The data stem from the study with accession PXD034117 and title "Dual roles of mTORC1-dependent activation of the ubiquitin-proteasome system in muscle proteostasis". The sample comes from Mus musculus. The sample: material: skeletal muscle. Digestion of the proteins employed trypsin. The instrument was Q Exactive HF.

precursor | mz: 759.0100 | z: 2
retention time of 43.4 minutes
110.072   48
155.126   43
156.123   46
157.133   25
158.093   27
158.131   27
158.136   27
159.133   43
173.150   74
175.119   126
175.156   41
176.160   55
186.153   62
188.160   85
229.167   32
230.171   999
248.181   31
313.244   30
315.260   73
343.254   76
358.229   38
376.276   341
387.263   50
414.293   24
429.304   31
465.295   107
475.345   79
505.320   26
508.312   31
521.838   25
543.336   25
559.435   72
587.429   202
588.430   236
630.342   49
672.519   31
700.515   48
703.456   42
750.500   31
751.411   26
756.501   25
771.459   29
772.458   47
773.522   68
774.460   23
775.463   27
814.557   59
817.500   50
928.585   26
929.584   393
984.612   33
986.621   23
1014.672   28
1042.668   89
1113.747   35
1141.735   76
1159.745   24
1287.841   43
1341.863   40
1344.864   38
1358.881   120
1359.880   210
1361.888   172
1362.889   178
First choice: [TMT6plex]-K[TMT6plex]LNDLVK[TMT6plex] - firm
Chemical formula: C61[13C]12H128N13[15N]3O17; Monoisotopic mass: 1515.9957 Da; Error: +6.4 ppm; Explained intensity: 55%; Observed mass: 1516.005 Da
Assignments: 230.171 [tag ion], 929.584 [b4], 376.276 [y1], 588.430 [y3], 587.429 [b1], 465.295 [b4++], 1042.668 [b5], 475.345 [y2], 1141.735 [b6], 559.435 [a1], 814.557 [b3], 817.500 [y5], 700.515 [b2], 703.456 [y4], 1113.747 [a6], 750.500 [prec-NH3++], 672.519 [a2], 1014.672 [a5], 521.838 [b5++]